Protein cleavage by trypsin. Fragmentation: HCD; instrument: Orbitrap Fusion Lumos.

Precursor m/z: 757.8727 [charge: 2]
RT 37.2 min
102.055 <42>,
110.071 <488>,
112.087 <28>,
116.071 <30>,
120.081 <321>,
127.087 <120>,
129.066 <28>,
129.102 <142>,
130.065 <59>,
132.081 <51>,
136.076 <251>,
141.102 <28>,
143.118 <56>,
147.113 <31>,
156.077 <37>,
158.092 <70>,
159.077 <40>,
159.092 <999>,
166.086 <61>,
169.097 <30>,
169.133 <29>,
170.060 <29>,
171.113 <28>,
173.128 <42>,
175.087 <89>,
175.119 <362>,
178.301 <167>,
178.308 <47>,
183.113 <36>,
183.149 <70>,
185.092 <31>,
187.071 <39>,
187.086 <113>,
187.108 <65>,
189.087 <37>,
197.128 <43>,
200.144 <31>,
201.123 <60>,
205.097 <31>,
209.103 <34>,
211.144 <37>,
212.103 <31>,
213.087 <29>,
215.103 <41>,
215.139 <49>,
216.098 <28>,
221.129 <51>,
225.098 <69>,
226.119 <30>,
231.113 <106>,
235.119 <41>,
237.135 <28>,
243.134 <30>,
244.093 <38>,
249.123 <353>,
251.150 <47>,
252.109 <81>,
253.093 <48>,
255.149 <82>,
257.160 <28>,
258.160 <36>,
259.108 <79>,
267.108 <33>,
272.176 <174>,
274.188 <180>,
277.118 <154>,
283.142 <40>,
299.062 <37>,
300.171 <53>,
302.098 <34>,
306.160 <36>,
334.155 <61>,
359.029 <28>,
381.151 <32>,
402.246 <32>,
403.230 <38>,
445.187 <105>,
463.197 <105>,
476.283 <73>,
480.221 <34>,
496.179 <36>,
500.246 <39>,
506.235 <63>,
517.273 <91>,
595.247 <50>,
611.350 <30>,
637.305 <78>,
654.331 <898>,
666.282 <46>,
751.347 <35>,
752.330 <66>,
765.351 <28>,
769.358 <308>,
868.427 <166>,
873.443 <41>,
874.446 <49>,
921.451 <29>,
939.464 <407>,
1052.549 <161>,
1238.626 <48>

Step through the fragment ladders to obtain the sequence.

A precursor at m/z 757.8727 with charge 2+ means a neutral mass of 1513.731 Da.

y ions: C-terminus first, starting mass water plus a proton (19.018):
y1 175.119: +156.101 = R
y2 274.188: +99.069 = V
y3 403.230: +129.042 = E
y4 517.273: +114.043 = N
y5 654.331: +137.058 = H
y6 769.358: +115.027 = D
y7 868.427: +99.069 = V
y8 939.464: +71.037 = A
y9 1052.549: +113.085 = L/I
y10 1238.626: +186.077 = W
Beyond the last y ion, up to the whole peptide (MH+): 276.11 = a gap that fits E + F (order open)

b series from the N-terminal end, starting value H+ (1.007):
b2 277.118: +276.111 = a gap that fits E + F (order open)
b3 463.197: +186.079 = W

What the steps support is [276.111 Da]WLAVDHNEVR; they leave the rest open. Leu and Ile weigh the same, so both are written L.

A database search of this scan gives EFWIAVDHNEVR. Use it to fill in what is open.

276.111: EF, 276.111 by calculation
Its calculated mass is 1513.731 Da, and the precursor gives 1513.731.

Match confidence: 0.99
Assignments:
175.12 y1
274.19 y2
403.23 y3
517.27 y4
654.33 y5
769.36 y6
868.43 y7
939.46 y8
1052.55 y9
1238.63 y10
277.12 b2
463.20 b3
158.09 y1-NH3
257.16 y2-NH3
500.25 y4-NH3
637.31 y5-NH3
751.35 y6-H2O
752.33 y6-NH3
921.45 y8-H2O
259.11 b2-H2O
445.19 b3-H2O
102.06 a1
249.12 a2
143.12 internal AV-CO
171.11 internal AV
187.11 internal VD-CO
215.10 internal VD
216.10 internal NE-CO
225.10 internal DH-CO
244.09 internal NE
252.11 internal HN
253.09 internal DH
272.18 internal WI-CO
300.17 internal WI
306.16 internal FW-CO
334.16 internal FW
381.15 internal HNE
480.22 internal HNEV
496.18 internal DHNE
110.07 Imm-H
112.09 Imm-R-NH3
120.08 Imm-F
159.09 Imm-W